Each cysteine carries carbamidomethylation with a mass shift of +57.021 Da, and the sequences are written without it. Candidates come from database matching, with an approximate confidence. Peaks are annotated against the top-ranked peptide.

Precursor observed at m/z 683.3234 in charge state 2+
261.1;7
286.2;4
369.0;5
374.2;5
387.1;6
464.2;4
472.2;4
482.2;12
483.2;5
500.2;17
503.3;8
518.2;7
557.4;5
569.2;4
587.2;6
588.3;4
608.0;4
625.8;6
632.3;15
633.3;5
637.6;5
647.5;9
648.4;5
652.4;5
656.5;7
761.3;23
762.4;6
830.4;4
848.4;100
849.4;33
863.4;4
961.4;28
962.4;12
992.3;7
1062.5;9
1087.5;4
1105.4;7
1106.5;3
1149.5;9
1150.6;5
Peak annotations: y_2 261.1 | y_3 374.2 | y_4 503.3 | y_5 632.3 | y_6 761.3 | y_7 848.4 | y_8 961.4 | y_9 1062.5 | y_10 1149.5 | y_11^2+ 625.8 | b_5 518.2 | b_8 863.4 | b_9 992.3 | b_10 1105.4 | y_7-H2O 830.4 | b_3-H2O 286.2 | b_4-H2O 387.1 | b_5-H2O 500.2 | b_6-H2O 587.2 | b_10-H2O 1087.5 | y_5 13C 633.3 | y_6 13C 762.4 | y_7 13C 849.4 | y_8 13C 962.4 | b_10 13C 1106.5 | y_10 13C 1150.6
Peptide candidates:
#1 N[Deamidated]TSTLSEEEINK - very high, 99%
Mods: deamidation on N1 | Chemical formula: C55H92N14O26 | Share of listed intensity explained: 82% | Bond coverage: 10 of 11 | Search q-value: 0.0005 | Source protein: Chaperone protein DnaK (dnaK, Q49539) | Protein positions: 475-486 | Protein's organism: Mesomycoplasma hyopneumoniae | Observed mass: 1364.632 Da

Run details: Species in the dataset: Mesomycoplasma hyopneumoniae 232 and Mycoplasma feriruminatoris. Recorded for this sample: strain: 232; material: cells; medium: Hayflick medium without glucose with 0.5% sodium pyruvate; time: 48 h growth. Digested with trypsin. MS instrument: LTQ Orbitrap Velos | fragmentation: CID. MS2 resolution: low (0.5 m/z tolerance).